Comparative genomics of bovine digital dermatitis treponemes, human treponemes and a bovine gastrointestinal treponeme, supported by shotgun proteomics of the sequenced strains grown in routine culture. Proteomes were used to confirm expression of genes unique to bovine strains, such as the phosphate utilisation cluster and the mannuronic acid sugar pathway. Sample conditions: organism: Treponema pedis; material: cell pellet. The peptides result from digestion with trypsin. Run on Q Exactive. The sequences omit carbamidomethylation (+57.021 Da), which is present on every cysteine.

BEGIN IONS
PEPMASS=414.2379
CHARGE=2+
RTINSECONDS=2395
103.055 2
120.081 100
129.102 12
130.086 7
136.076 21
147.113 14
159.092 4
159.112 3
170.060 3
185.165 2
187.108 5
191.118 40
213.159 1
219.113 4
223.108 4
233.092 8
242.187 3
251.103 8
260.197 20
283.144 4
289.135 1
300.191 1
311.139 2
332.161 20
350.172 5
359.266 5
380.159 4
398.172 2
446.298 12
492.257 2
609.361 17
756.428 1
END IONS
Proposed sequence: AFYSVIK - 0.50; else AFYSVLK - 0.50
Neutral mass: 826.461 Da
Marked peaks (top candidate):
120.081	imm F
129.102	y1-H2O
130.086	y1-NH3
136.076	imm Y
147.113	y1
159.112	internal SV-CO
185.165	internal VI-CO
187.108	internal SV
191.118	a2
213.159	internal VI
219.113	b2
223.108	internal YS-CO
233.092	internal YS-H2O
242.187	y2-H2O
251.103	internal YS
260.197	y2
283.144	internal FY-CO
300.191	internal SVI
311.139	internal FY
332.161	internal YSV-H2O
350.172	internal YSV
359.266	y3
380.159	internal FYS-H2O
398.172	internal FYS
446.298	y4
609.361	y5
756.428	y6